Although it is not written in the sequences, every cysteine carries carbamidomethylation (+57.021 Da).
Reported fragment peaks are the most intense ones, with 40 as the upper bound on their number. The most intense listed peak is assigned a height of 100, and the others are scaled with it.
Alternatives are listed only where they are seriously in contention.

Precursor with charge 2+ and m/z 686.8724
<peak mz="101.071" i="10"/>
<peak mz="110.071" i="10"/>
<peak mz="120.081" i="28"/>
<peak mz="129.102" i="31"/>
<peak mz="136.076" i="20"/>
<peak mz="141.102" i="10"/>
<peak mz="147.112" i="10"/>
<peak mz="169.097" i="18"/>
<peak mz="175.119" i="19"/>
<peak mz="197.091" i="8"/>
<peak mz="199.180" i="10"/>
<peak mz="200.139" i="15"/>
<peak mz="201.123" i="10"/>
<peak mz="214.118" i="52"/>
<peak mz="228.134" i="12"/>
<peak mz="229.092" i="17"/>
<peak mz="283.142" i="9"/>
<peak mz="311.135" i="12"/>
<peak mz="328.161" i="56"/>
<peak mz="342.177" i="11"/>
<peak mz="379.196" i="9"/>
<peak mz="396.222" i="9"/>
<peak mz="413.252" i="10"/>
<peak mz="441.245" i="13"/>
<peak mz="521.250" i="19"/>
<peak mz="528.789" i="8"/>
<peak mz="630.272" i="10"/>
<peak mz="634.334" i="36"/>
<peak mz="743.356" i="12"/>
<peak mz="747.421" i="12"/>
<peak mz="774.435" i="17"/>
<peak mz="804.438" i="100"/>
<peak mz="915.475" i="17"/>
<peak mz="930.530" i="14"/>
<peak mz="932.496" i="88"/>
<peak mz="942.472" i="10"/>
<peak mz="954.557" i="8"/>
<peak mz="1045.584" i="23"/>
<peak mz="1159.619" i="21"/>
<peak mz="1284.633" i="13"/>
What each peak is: 175.12 y1 +R, 521.25 y4 +NTM, 634.33 y5 +L, 747.42 y6 +I, 804.44 y7 +G, 932.50 y8 +Q, 1045.58 y9 +L, 1159.62 y10 +N, 214.12 b2 +VN, 328.16 b3 +N, 441.25 b4 +L, 915.48 y8-NH3, 197.09 b2-NH3, 311.14 b3-NH3, 413.25 a4, 200.14 int NL-CO, 228.13 int NL, 229.09 int NN, 342.18 int NNL, 101.07 imm Q
Match: VNNLQGILNTMR
Assignment confidence: 99%
Also possible: none
Formula: C57H101N19O18S | Calculated mass: 1371.7293 Da | Precursor error: +0.7 ppm | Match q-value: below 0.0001 | Protein: Leucine-rich PPR motif-containing protein, mitochondrial (A0A7M7LV84) | Protein's organism: Nasonia vitripennis | Measured neutral mass: 1371.730 Da
Probable second peptide in the scan: MPCLQIAQNAGVDGSVVVAK, charge 3, m/z 686.36; its peaks: 147.11 y1, 630.27 b5, 743.36 b6, 774.44 y8, 930.53 y10

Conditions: The sample under study is from Nasonia vitripennis. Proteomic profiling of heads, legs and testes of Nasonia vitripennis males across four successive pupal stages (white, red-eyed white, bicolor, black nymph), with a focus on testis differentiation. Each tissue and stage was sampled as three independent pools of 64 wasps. Cleavage enzyme: trypsin. Acquired on Q Exactive HF.